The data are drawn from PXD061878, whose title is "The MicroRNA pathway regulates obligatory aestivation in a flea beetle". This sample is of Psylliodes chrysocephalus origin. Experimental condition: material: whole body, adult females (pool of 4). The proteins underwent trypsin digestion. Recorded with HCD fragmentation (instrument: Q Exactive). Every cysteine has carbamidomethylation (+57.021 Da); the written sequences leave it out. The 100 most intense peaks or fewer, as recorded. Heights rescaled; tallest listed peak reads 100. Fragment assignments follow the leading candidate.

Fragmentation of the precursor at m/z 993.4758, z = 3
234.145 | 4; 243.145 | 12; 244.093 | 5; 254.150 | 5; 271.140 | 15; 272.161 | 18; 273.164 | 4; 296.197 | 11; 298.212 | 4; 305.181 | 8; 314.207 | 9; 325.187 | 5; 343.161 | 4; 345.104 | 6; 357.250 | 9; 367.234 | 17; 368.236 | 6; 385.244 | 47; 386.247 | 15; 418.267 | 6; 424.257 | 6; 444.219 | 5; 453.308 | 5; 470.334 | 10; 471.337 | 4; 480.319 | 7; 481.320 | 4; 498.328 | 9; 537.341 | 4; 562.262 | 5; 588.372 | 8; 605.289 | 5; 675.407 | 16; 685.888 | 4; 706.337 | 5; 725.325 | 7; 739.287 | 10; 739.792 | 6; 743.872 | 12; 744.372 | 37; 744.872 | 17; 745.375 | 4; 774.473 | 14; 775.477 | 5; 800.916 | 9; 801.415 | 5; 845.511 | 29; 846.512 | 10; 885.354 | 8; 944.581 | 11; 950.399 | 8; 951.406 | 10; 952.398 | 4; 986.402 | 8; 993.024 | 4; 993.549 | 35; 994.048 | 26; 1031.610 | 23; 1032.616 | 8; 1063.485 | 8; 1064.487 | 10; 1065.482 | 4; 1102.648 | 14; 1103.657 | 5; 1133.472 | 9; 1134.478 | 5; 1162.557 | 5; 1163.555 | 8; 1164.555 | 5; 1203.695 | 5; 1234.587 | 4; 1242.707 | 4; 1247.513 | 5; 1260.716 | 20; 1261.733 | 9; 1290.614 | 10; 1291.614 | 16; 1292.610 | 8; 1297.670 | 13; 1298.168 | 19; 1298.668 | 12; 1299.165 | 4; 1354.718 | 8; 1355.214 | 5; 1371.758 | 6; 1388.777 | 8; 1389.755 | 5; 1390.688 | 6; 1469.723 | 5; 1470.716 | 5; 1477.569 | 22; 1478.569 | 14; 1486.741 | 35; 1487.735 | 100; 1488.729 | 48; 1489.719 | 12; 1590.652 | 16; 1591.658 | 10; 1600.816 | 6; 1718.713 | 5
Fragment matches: y2 +SK = 234.145, y3 +A = 305.181, y4 +L = 418.267, y6 +GL = 588.372, y7 +S = 675.407, y8 +V = 774.473, y9 +A = 845.511, y10 +V = 944.581, y11 +S = 1031.610, y12 +A = 1102.648, y13 +T = 1203.695, y14 +G = 1260.716, y15 +Q = 1388.777, b4 = 562.262, b5 +Y = 725.325, b6 +C = 885.354, b7 +T = 986.402, b8 +F = 1133.472, b9 +N = 1247.513, b11 +DD = 1477.569, b11(2+) = 739.287, b12 +I = 1590.652, b13 +Q = 1718.713, y14-H2O = 1242.707, y15-NH3 = 1371.758, y15-H2O(2+) = 685.888, precursor(2+) = 1489.719, int(LAS-H2O) = 254.150, int(LAS) = 272.161, int(LLA) = 298.212, int(NDD) = 345.104, int(LAS) iso1 = 273.164, b11(2+) iso1 = 739.792, y8 iso1 = 775.477, y9 iso1 = 846.512, y11 iso1 = 1032.616, y12 iso1 = 1103.657, b8 iso1 = 1134.478, b11 iso1 = 1478.569, b12 iso1 = 1591.658
Likeliest peptide: FREEYCTFNDDIQGTASVAVSGLLASK
P(correct): 99%
Mods: only the fixed ones | Formula: C129H200N34O45S | Error: -2.4 ppm | Explained intensity: 34% | Cleavages seen: 20 of 26 | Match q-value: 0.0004 | Species: Psylliodes chrysocephalus | Order taken from the database: F1-E4, G22-L23, S26-K27
Another precursor seems to contribute: ISLALPVGAVINCADNTGAK, 2+, precursor 992.53. Ions: b3 = 314.207, b4 = 385.244, b5 = 498.328, y6 = 605.289, y9 = 950.399, y10 = 1063.485, y11 = 1162.557, y13 = 1290.614, y15 = 1486.741